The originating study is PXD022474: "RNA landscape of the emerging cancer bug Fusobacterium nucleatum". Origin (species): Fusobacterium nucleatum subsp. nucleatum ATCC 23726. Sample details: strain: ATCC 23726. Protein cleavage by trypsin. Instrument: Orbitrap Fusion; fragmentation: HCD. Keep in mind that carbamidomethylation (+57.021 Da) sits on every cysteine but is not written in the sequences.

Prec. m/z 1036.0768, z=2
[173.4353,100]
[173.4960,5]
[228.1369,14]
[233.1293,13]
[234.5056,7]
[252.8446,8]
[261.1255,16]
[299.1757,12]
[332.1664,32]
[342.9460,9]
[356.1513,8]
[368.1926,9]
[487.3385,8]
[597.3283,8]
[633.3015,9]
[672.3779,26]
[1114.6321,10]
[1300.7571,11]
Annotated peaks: 233.13 a2; 261.13 b2; 332.17 b3; 672.38 b6; 1114.63 y11
Leading candidate: [Acetyl]-AFAINLVDASAADGIINLLK
Match probability: 40%
Next best: something else [60%]
Measured neutral mass: 2070.139 Da